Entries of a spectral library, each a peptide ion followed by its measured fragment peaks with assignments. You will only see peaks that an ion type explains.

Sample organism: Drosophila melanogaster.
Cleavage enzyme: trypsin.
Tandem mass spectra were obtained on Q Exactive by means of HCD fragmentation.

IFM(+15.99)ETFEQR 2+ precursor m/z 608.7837
101.072:128 [imm(Q)]
102.055:138 [imm(E)]
120.081:1000 [imm(F)]
175.119:277 [y1]
233.165:406 [a2]
261.159:148 [b2]
303.177:291 [y2]
579.289:169 [y4]
680.336:382 [y5]
791.366:128 [y6-H2O]
809.378:513 [y6]
892.416:486 [y7-CH4SO]
956.413:182 [y7]
1039.483:140 [y8-CH4SO]
Chance of being right: 90%

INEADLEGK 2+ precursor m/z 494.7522
102.055:186 [imm(E)]
129.102:705 [y1-H2O]
130.086:204 [y1-NH3]
147.113:315 [y1]
186.123:136 [y2-H2O]
187.107:119 [y2-NH3]
200.139:701 [a2]
204.134:991 [y2]
210.123:220 [b2-H2O]
211.107:473 [b2-NH3]
228.134:727 [b2]
298.103:191 [internal EAD-H2O]
300.155:162 [internal ADL]
315.129:130 [internal NEA]
315.166:525 [y3-H2O]
316.113:170 [internal EAD]
333.177:534 [y3]
340.151:194 [b3-NH3]
429.199:101 [y8-H2O^2]
430.156:207 [internal NEAD]
446.260:628 [y4]
526.216:87 [b5-NH3]
543.242:106 [b5]
561.287:588 [y5]
632.324:776 [y6]
743.352:271 [y7-H2O]
761.369:561 [y7]
858.389:424 [y8-NH3]
875.409:1000 [y8]
Chance of being right: 99%

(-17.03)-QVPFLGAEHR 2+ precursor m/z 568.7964
101.071:134 [imm(Q)]
102.055:143 [imm(E)]
110.072:472 [imm(H)]
120.081:1000 [imm(F)]
175.119:341 [y1]
183.113:194 [a2]
308.160:310 [b3]
312.178:225 [y2]
344.197:61 [internal VPF]
441.218:75 [y3]
463.745:188 [y8^2]
512.259:111 [y4]
552.257:71 [y5-NH3]
682.362:633 [y6]
829.432:298 [y7]
926.479:90 [y8]
Chance of being right: 99%

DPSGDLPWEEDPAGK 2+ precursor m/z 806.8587
129.102:283 [y1-H2O]
130.086:78 [y1-NH3]
141.102:29 [internal PA-CO]
145.061:28 [internal SG]
147.113:122 [y1]
159.091:179 [imm(W)]
169.097:40 [internal PA]
185.092:408 [a2]
186.123:56 [y2-H2O]
187.108:35 [y2-NH3]
195.076:31 [b2-H2O]
201.124:48 [internal DL-CO]
204.134:211 [y2]
213.087:250 [b2]
224.102:49 [internal PSG-H2O]
226.119:59 [internal PAG]
229.118:37 [internal DL]
242.113:51 [internal PSG]
256.145:83 [internal PW-CO]
260.088:121 [internal SGD]
275.171:87 [y3]
282.108:119 [b3-H2O]
284.140:142 [internal PW]
300.119:164 [b3]
339.129:107 [b4-H2O]
354.215:65 [y4-H2O]
357.140:234 [b4]
372.224:1000 [y4]
413.182:107 [internal PWE]
454.156:161 [b5-H2O]
470.229:47 [y5-NH3]
472.167:484 [b5]
487.252:153 [y5]
514.738:93 [y9^2]
542.224:87 [internal PWEE]
557.256:203 [a6]
560.201:44 [internal WEED]
585.251:314 [b6]
598.285:31 [y6-H2O]
616.292:128 [y6]
657.252:403 [internal PWEED]
727.326:45 [y7-H2O]
745.336:136 [y7]
931.417:94 [y8]
1010.460:36 [y9-H2O]
1011.451:41 [y9-NH3]
1028.467:755 [y9]
1141.550:102 [y10]
1256.585:44 [y11]
1313.612:71 [y12]
1400.631:75 [y13]
Chance of being right: 99%

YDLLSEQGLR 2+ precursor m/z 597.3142
101.071:68 [imm(Q)]
102.055:44 [imm(E)]
112.087:21 [imm(R-NH3)]
136.076:740 [imm(Y)]
158.092:43 [y1-NH3]
173.128:94 [internal LS-CO]
175.119:190 [y1]
183.113:21 [internal LS-H2O]
199.180:415 [internal LL-CO]
201.123:89 [internal LS]
217.081:30 [internal SE]
227.175:302 [internal LL]
240.098:19 [internal EQ-H2O]
251.102:208 [a2]
258.108:23 [internal EQ]
279.097:570 [b2]
288.202:54 [y2]
328.196:27 [y3-NH3]
345.223:59 [y3]
392.181:178 [b3]
456.260:36 [y4-NH3]
473.283:159 [y4]
602.326:116 [y5]
671.348:24 [y6-H2O]
672.336:35 [y6-NH3]
689.357:1000 [y6]
784.426:30 [y7-H2O]
802.441:468 [y7]
915.526:255 [y8]
1030.554:144 [y9]
Chance of being right: 99%